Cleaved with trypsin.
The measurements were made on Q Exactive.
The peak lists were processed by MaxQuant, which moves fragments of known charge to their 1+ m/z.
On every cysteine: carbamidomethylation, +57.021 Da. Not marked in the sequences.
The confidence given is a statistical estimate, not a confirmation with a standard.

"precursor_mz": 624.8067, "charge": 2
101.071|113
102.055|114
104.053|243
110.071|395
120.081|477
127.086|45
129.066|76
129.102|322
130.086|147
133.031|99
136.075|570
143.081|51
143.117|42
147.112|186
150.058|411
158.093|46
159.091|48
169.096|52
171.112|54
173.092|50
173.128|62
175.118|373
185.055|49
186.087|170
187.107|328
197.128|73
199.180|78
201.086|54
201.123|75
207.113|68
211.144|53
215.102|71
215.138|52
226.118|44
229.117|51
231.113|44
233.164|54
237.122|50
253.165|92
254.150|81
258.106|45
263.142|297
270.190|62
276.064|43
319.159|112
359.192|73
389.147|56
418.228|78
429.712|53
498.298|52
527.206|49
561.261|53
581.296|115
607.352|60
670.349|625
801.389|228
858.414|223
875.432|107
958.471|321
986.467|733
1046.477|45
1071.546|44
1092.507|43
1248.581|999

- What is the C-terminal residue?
  Methionine (M)

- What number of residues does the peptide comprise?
  The peptide is 11 residues long.

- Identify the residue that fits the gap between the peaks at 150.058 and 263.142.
  The residue mass of leucine or isoleucine (L/I) is 113.084, which matches the gap of 113.084.

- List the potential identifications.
  IRVEGDMGQLM (prob. 99%)

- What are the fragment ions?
  101.071 imm. Q
102.055 imm. E
104.053 imm. M
150.058 y1+
253.165 b2-NH3+
263.142 y2+
270.190 b2+
429.712 b8++
498.298 b4+
670.349 b6+
801.389 b7+
858.414 b8+
958.471 a9+
986.467 b9+

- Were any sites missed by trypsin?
  It contains 1, located after R2.

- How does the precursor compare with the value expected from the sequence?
  The deviation from the calculated m/z of 624.8074 is -1.1 ppm.

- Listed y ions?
  y1 and y2.

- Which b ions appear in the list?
  b2, b4, b6, b7, b8 and b9.